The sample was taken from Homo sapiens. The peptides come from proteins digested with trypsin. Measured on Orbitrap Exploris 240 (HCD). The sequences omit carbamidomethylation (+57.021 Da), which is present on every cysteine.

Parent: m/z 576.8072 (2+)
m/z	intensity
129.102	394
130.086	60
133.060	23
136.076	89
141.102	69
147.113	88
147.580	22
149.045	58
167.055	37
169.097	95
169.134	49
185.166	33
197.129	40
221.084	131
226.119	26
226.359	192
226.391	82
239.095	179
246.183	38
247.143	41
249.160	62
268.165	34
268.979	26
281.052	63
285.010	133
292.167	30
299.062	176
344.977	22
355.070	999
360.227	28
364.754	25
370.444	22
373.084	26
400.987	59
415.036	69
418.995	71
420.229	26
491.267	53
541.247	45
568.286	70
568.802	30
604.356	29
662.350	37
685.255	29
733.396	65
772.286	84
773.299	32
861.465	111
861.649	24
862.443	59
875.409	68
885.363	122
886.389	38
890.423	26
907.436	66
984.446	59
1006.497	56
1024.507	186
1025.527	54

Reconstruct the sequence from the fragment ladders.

The precursor ion (m/z 576.8072, charge 2+) has a neutral mass of 1151.600 Da.

y ladder from the C-terminus, baseline water + proton = 19.018:
y1 147.113: +128.095 = K
y2 246.183: +99.070 = V
y3 360.227: +114.044 = N
y4 491.267: +131.040 = M
y5 604.356: +113.089 = L/I
y6 733.396: +129.040 = E
y7 861.465: +128.069 = Q
Intact peptide (MH+) less the final y ion: 291.14 = a gap (could be K + Y, in either order)

b series, read from the N-terminus, starting from a proton (1.007):
b2 292.167: +291.160 = a gap (could be K + Y, in either order)
b3 420.229: +128.062 = Q
b5 662.350: +242.121 = a gap (could be E + L/I, or K + N, or N + Q, in either order)
b7 907.436: +245.086 = a gap (could be M + N, in either order)
b8 1006.497: +99.061 = V
MH+ - H2O - last b ion: 128.10 = K

Together the steps give [291.160]QELMNVK, with each open stretch written as its mass. I and L are not distinguished.

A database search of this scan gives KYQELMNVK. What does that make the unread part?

291.160 = KY (calculated 291.158)
Calculated mass 1151.601 Da; observed 1151.600 Da.

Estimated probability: 99%
Ion assignments: 147.113 = y1, 246.183 = y2, 360.227 = y3, 491.267 = y4, 604.356 = y5, 733.396 = y6, 861.465 = y7, 1024.507 = y8, 292.167 = b2, 420.229 = b3, 662.350 = b5, 907.436 = b7, 1006.497 = b8, 129.102 = y1-H2O, 130.086 = y1-NH3, 890.423 = b7-NH3, 568.286 = precursor-NH3 2+, 136.076 = Imm-Y